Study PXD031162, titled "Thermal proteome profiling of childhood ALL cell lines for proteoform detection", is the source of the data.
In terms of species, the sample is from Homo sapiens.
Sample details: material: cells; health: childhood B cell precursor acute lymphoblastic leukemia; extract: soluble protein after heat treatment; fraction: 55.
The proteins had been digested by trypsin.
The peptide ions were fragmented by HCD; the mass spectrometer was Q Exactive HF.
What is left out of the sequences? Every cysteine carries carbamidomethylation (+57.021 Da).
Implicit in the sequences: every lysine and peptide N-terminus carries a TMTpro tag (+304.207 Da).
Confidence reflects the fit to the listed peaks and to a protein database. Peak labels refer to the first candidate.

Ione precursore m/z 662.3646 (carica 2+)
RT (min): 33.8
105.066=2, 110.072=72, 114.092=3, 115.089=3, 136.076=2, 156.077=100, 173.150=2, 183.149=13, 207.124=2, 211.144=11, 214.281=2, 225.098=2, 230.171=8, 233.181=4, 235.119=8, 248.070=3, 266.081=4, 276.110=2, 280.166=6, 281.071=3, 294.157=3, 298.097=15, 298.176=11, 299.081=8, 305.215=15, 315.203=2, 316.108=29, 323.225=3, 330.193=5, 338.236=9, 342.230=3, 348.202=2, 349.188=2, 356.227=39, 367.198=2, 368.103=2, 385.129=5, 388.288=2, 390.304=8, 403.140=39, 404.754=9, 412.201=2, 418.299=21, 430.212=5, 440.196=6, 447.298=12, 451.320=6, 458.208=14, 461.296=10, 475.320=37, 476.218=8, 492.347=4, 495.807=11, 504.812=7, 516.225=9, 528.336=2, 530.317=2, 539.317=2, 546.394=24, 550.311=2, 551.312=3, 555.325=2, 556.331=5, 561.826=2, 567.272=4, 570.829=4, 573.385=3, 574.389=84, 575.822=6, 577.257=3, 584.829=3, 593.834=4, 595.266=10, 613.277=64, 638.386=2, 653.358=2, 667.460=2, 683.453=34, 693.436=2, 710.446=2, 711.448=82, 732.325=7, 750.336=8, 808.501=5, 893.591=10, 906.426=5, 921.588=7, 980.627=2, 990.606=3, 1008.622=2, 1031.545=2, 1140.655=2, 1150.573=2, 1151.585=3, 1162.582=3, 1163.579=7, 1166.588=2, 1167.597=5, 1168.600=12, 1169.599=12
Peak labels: 156.077 [y1 +H] | 316.108 [y2 +C] | 403.140 [y3 +S] | 516.225 [y4 +L] | 613.277 [y5 +P] | 750.336 [y6 +H] | 906.426 [y8 +GV] | 418.299 [b1 +L] | 475.320 [b2 +G] | 574.389 [b3 +V] | 711.448 [b4 +H] | 356.227 [b4²⁺] | 808.501 [b5 +P] | 404.754 [b5²⁺] | 921.588 [b6 +L] | 461.296 [b6²⁺] | 1008.622 [b7 +S] | 504.812 [b7²⁺] | 584.829 [b8²⁺ +C] | 298.097 [y2-H2O] | 385.129 [y3-H2O] | 595.266 [y5-H2O] | 732.325 [y6-H2O] | 693.436 [b4-H2O] | 990.606 [b7-H2O] | 495.807 [b7-H2O²⁺] | 575.822 [b8-H2O²⁺] | 390.304 [a1] | 546.394 [a3] | 683.453 [a4] | 893.591 [a6] | 980.627 [a7] | 653.358 [precursor-H2O²⁺] | 183.149 [int PL-CO] | 207.124 [int HP-CO] | 211.144 [int PL] | 235.119 [int HP] | 248.070 [int SC] | 280.166 [int PLS-H2O] | 294.157 [int GVH] | 298.176 [int PLS] | 348.202 [int HPL] | 458.208 [int PLSC] | 110.072 [imm(H)] | 305.215 [tag ion]
Proposed sequence: LGVHPLSCH
Posterior probability: 0.99
PTMs: only the fixed ones
Calculated monoisotopic mass: 1322.7090 Da
Error: +4.3 ppm
Backbone bonds with an ion: 8 of 8
Source protein: L-lactate dehydrogenase A chain (LDHA, P00338)
Protein positions: 178-186
Organism: Homo sapiens
Precursor neutral mass: 1322.715 Da
Peptide ends: one end was not made by the enzyme